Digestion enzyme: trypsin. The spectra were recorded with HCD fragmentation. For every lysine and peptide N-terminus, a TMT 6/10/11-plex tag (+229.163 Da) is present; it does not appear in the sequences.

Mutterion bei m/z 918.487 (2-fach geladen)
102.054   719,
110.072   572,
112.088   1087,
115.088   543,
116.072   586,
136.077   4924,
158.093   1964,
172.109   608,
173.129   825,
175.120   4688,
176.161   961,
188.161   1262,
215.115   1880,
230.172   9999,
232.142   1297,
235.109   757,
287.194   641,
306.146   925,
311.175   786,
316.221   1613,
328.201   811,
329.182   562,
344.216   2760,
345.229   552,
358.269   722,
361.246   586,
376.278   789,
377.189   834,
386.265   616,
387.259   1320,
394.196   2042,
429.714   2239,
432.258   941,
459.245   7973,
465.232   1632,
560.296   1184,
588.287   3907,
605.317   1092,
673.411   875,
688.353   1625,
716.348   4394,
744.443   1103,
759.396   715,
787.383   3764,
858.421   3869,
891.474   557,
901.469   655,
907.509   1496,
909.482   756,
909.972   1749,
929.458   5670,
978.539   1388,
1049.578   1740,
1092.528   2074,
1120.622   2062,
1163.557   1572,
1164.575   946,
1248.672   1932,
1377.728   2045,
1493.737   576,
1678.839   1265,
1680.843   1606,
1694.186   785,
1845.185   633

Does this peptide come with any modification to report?
No reportable modification.

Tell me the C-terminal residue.
Arginine (R)

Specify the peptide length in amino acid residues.
Residue count: 16.

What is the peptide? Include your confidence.
NDEQAAAYALGASLGR
Confidence: 99%

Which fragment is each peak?
112.09 immonium R-NH3 | 136.08 immonium Y | 158.09 y1-NH3 | 175.12 y1 | 215.12 y2-NH3 | 230.17 whole tag | 232.14 y2 | 235.11 AY internal | 306.15 AAY internal | 316.22 a1 | 328.20 y3-NH3 | 344.22 b1 | 345.23 y3 | 432.26 y4 | 459.25 b2 | 560.30 a3 | 588.29 b3 | 673.41 y7 | 688.35 a4 | 716.35 b4 | 744.44 y8 | 759.40 a5 | 787.38 b5 | 858.42 b6 | 901.47 a7 | 907.51 y9 | 909.48 prec-H2O^2+ | 909.97 prec-NH3^2+ | 929.46 b7 | 978.54 y10 | 1049.58 y11 | 1092.53 b8 | 1120.62 y12 | 1163.56 b9 | 1248.67 y13 | 1377.73 y14